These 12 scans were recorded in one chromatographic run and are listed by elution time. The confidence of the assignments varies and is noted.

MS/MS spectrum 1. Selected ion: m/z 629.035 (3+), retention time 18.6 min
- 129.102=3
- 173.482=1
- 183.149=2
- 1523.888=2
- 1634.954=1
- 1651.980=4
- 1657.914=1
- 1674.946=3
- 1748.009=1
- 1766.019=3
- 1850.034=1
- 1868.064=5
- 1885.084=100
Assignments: 183.149 -> a2; 1523.888 -> b13; 1634.954 -> b14-NH3; 1651.980 -> b14; 1657.914 -> y14-NH3; 1674.946 -> y14; 1748.009 -> b15-H2O; 1766.019 -> b15; 1885.084 -> parent
Possible peptides:
1) PLKEKKKQVQTSQKNT (90%)
Calculated mass: 1884.0793 Da | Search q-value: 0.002 | Protein: Desmoplakin (DSP, P15924)

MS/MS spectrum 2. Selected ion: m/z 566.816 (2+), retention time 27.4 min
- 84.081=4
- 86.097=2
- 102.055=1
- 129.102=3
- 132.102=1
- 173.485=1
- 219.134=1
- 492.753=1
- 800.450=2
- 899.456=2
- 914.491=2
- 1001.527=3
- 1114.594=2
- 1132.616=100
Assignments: 84.081 -> K-NH3 immonium; 86.097 -> L/I immonium; 102.055 -> E immonium; 132.102 -> y1; 219.134 -> y2; 492.753 -> b9-NH3^2; 800.450 -> b7; 914.491 -> b8; 1001.527 -> b9; 1132.616 -> parent
Possible peptides:
1) KLKETAENSL (90%)
Calculated mass: 1131.6136 Da | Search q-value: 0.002 | Protein: Heat shock protein 105 kDa (HSPH1, Q92598)

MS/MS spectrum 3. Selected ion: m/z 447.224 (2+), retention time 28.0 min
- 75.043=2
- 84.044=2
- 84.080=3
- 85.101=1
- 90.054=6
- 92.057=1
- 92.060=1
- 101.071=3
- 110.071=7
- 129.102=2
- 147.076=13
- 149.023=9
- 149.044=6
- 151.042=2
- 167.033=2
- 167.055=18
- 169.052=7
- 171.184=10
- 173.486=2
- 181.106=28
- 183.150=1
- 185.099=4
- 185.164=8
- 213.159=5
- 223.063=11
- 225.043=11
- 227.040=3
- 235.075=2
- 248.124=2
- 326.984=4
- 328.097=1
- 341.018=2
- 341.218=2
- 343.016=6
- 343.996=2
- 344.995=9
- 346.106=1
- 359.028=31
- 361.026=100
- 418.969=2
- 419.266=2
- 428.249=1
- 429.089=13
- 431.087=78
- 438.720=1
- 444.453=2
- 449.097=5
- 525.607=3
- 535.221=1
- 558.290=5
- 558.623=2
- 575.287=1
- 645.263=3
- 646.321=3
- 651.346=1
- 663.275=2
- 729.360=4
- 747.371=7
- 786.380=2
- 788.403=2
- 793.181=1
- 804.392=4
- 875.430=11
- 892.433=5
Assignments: 84.044 -> Q-NH3 immonium; 90.054 -> y1; 101.071 -> Q immonium; 147.076 -> y2; 185.164 -> a2; 213.159 -> b2; 248.124 -> y3; 341.218 -> b3; 428.249 -> b4; 535.221 -> y6-H2O; 575.287 -> b5; 646.321 -> b6; 663.275 -> y7-H2O; 729.360 -> b7-H2O; 747.371 -> b7; 786.380 -> b8-H2O; 804.392 -> b8
Possible peptides:
1) VLQSM[+15.9949]ATGA (90%)
Calculated mass: 892.4324 Da | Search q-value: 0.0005 | Protein: Neuroserpin (SERPINI1, Q99574)

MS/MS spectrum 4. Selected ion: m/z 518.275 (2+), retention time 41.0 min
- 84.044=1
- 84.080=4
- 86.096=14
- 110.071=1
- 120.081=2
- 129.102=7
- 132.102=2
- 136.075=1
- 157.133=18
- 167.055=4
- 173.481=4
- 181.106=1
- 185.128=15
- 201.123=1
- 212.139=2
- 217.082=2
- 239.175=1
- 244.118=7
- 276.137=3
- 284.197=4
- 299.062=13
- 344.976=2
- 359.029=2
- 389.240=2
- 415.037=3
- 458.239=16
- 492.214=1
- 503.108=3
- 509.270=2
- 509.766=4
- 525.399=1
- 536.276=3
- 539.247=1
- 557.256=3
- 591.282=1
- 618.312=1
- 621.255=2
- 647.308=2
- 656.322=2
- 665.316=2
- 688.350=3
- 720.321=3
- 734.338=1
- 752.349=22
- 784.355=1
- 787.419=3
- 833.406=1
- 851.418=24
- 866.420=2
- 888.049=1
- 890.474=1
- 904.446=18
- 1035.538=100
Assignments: 84.044 -> E-H2O immonium; 84.080 -> K-NH3 immonium; 86.096 -> L/I immonium; 132.102 -> y1; 157.133 -> a2; 185.128 -> b2; 284.197 -> b3; 389.240 -> y3; 492.214 -> internal SEM[+15.9949]K; 509.270 -> parent-H2O^2; 509.766 -> parent-NH3^2; 536.276 -> y4; 647.308 -> b6; 665.316 -> y5; 688.350 -> y6-CH4SO; 734.338 -> y6-H2O; 752.349 -> y6; 787.419 -> y7-CH4SO; 833.406 -> y7-H2O; 851.418 -> y7; 904.446 -> b8; 1035.538 -> parent
Possible peptides:
1) ALVSEM[+15.9949]KEL (99%)
Calculated mass: 1034.5318 Da | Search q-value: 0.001 | Protein: BEN domain-containing protein 5 (BEND5, Q7L4P6)

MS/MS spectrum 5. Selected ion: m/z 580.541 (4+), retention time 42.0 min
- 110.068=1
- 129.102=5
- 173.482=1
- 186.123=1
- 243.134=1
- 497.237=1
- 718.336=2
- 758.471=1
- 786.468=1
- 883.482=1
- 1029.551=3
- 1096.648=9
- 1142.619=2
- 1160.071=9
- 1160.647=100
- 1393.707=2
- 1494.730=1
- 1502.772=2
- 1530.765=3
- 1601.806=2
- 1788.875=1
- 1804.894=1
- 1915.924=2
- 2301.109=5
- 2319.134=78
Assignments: 497.237 -> b5; 718.336 -> y7; 1160.071 -> parent^2; 1393.707 -> b14; 1494.730 -> y15; 1502.772 -> a15; 1530.765 -> b15; 1601.806 -> b16; 1804.894 -> y18-H2O; 1915.924 -> b19; 2319.134 -> parent
Possible peptides:
1) [-17.0265]-QAGKEAEKLGQGVNHAADQAGKE (90%)
Calculated mass: 2318.1251 Da | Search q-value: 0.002 | Protein: Suprabasin (SBSN, Q6UWP8)

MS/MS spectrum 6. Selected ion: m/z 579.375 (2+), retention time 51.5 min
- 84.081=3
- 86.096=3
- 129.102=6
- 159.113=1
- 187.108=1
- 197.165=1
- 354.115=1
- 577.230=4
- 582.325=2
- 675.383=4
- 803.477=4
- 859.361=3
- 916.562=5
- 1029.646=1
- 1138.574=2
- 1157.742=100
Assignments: 84.081 -> K-NH3 immonium; 86.096 -> L/I immonium; 675.383 -> y7; 803.477 -> y8; 916.562 -> y9; 1029.646 -> y10; 1157.742 -> parent
Possible peptides:
1) KLIKGPKGLGF (85%)
Calculated mass: 1156.7332 Da | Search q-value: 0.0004

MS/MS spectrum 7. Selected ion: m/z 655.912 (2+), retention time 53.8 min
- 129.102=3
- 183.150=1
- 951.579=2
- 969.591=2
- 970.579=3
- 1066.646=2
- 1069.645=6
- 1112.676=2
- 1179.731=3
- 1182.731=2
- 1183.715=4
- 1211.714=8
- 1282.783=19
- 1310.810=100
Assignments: 951.579 -> b9-H2O; 969.591 -> b9; 970.579 -> y9; 1066.646 -> b10; 1069.645 -> y10; 1179.731 -> b11; 1182.731 -> y11
Possible peptides:
1) KLVASRQVSPLL (90%)
Calculated mass: 1309.8082 Da | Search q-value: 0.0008 | Protein: Meiosis regulator and mRNA stability factor 1 (MARF1, Q9Y4F3)

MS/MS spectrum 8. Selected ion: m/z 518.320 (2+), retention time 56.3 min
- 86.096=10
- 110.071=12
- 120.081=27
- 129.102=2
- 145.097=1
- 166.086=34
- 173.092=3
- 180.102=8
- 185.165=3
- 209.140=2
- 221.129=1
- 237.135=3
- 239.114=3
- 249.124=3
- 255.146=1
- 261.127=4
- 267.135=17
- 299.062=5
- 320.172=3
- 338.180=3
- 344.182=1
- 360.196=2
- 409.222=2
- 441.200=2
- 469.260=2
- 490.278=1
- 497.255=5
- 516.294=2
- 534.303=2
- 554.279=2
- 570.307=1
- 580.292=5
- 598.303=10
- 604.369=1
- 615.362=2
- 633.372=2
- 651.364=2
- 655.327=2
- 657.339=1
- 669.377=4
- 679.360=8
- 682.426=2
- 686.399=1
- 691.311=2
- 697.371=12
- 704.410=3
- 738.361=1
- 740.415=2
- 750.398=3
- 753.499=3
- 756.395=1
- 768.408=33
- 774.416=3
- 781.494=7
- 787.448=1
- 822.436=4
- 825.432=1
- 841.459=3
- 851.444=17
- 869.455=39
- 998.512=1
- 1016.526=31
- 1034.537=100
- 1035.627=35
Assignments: 86.096 -> L/I immonium; 110.071 -> H immonium; 237.135 -> y2-H2O; 255.146 -> y2; 682.426 -> b6; 753.499 -> a7; 781.494 -> b7; 1035.627 -> parent
Possible peptides:
1) AVIRELVHV (75%)

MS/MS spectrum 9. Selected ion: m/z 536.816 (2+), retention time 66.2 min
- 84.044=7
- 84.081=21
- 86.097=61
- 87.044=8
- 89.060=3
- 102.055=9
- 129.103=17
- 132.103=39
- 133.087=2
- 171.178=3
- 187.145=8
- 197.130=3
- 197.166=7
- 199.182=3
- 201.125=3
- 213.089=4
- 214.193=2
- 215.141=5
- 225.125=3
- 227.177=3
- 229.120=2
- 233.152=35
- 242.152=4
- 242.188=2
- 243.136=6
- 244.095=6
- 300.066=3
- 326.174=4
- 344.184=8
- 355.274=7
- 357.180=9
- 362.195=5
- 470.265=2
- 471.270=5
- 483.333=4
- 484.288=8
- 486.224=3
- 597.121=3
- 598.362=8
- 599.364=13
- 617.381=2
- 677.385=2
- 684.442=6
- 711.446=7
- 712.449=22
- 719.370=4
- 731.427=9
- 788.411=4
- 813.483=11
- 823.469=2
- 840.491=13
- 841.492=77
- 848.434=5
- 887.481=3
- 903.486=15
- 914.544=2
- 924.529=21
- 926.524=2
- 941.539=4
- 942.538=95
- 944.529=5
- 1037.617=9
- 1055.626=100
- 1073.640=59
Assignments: 84.044 -> E-H2O immonium; 84.081 -> K-NH3 immonium; 86.097 -> L/I immonium; 102.055 -> E immonium; 132.103 -> y1; 214.193 -> a2; 215.141 -> y2-H2O; 233.152 -> y2; 242.188 -> b2; 344.184 -> y3-H2O; 355.274 -> b3; 357.180 -> internal IQD; 362.195 -> y3; 470.265 -> internal IIQD; 471.270 -> b8^2; 483.333 -> b4; 486.224 -> internal QDIE; 598.362 -> b5; 711.446 -> b6; 823.469 -> b7-NH3; 840.491 -> b7; 926.524 -> y8-H2O; 941.539 -> b8; 944.529 -> y8
Possible peptides:
1) KIIQDIETI (99%)
Calculated mass: 1071.6176 Da | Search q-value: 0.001

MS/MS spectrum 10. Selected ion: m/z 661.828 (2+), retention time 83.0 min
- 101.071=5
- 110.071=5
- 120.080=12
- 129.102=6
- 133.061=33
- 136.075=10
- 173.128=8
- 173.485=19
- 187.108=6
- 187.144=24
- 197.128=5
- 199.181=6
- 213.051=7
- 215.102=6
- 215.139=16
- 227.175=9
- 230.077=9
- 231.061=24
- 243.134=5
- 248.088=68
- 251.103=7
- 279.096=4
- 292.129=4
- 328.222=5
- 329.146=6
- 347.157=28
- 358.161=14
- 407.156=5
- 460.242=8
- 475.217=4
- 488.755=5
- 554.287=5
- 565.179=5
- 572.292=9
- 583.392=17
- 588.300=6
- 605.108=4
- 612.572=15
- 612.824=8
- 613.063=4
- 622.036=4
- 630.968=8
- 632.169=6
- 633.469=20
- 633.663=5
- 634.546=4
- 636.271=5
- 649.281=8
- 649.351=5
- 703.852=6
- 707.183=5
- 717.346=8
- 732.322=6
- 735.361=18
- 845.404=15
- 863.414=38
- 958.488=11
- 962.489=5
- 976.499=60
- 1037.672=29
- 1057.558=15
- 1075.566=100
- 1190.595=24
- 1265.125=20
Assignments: 101.071 -> Q immonium; 133.061 -> y1; 136.075 -> Y immonium; 187.108 -> internal VD-CO; 187.144 -> a2; 197.128 -> b2-H2O; 199.181 -> internal LL-CO; 215.102 -> internal VD; 215.139 -> b2; 227.175 -> internal LL; 230.077 -> y2-H2O; 231.061 -> y2-NH3; 243.134 -> internal LE; 248.088 -> y2; 251.103 -> internal DY-CO; 279.096 -> internal DY; 292.129 -> internal YQ; 328.222 -> b3; 329.146 -> y3-H2O; 347.157 -> y3; 358.161 -> internal LED; 407.156 -> internal DYQ; 460.242 -> y4; 554.287 -> b5-H2O; 572.292 -> b5; 588.300 -> y5; 717.346 -> b6-H2O; 735.361 -> b6; 845.404 -> b7-H2O; 863.414 -> b7; 958.488 -> b8-H2O; 976.499 -> b8; 1057.558 -> b9-H2O; 1075.566 -> b9; 1190.595 -> b10
Possible peptides:
1) TLLEDYQIVDN (99%)
Calculated mass: 1321.6402 Da | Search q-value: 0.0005 | Protein: Spartin (SPART, Q8N0X7)

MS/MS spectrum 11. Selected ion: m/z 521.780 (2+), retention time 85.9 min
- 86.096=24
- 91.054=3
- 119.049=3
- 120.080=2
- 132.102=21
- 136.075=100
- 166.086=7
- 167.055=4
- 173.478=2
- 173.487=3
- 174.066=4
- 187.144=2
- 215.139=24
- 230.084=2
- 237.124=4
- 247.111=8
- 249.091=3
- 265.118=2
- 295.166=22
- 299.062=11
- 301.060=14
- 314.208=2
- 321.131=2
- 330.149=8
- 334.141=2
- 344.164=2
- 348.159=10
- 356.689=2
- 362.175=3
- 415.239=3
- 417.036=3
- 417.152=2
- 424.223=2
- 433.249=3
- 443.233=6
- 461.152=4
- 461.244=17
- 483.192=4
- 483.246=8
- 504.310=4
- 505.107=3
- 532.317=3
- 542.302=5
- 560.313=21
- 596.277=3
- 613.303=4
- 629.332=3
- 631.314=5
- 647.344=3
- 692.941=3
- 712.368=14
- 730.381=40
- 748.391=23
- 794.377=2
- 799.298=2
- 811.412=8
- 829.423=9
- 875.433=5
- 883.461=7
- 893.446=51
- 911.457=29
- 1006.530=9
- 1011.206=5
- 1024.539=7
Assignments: 86.096 -> L/I immonium; 132.102 -> y1; 136.075 -> Y immonium; 187.144 -> internal TL-CO; 215.139 -> internal TL; 237.124 -> internal TY-CO; 247.111 -> b2; 249.091 -> internal M[+15.9949]T; 265.118 -> internal TY; 295.166 -> y2; 314.208 -> internal TLV; 330.149 -> b3-H2O; 344.164 -> internal M[+15.9949]TL-H2O; 348.159 -> b3; 362.175 -> internal M[+15.9949]TL; 433.249 -> a4; 443.233 -> b4-H2O; 461.244 -> b4; 483.246 -> y4; 532.317 -> a5; 542.302 -> b5-H2O; 560.313 -> b5; 629.332 -> b6-H2O; 647.344 -> b6; 730.381 -> b7-H2O; 748.391 -> b7; 883.461 -> a8; 893.446 -> b8-H2O; 911.457 -> b8
Possible peptides:
1) VM[+15.9949]TLVSTYL (99%)
Calculated mass: 1041.5416 Da | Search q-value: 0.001 | Protein: Translocon-associated protein subunit gamma (SSR3, Q9UNL2)

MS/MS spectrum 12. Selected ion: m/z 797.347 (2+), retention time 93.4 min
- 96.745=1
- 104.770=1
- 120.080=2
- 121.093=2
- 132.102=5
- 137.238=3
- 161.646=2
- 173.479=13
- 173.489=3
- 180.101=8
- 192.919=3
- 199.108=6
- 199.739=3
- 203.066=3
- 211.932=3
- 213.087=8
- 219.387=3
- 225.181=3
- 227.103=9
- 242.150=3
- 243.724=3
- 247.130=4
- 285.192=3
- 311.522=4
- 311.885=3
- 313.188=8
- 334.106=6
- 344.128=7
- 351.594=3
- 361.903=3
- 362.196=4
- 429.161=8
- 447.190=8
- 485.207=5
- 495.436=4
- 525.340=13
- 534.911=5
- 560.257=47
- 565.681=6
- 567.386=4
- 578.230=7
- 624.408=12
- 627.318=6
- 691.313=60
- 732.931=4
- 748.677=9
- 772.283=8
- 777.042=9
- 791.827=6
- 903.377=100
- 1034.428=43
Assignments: 132.102 -> y1; 199.108 -> internal PE-CO; 203.066 -> internal SD; 213.087 -> internal PD; 227.103 -> internal PE; 247.130 -> y2; 344.128 -> internal PDM; 429.161 -> internal PESD; 447.190 -> internal ADIM[+15.9949]; 560.257 -> y5; 627.318 -> b6-CH4SO; 691.313 -> b6; 903.377 -> y8; 1034.428 -> b9
Possible peptides:
1) LMADIM[+15.9949]PDMPESDL (50%)
2) LM[+15.9949]ADIMPDMPESDL (35%)
3) LM[+15.9949]ADMIPDMPESDL (10%)

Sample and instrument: Sample origin: Homo sapiens. Conditions of this sample: run type: fraction series; strain: SK-N-MC expressing HLA-A*02:01; material: cells; health: Ewing sarcoma; treatment: untreated; extract: HLA class I peptides (bb7.2 immunoprecipitation); fraction: 2. Was there a digestion step? No, the peptides were measured without protease treatment. MS/MS acquired on Orbitrap Fusion.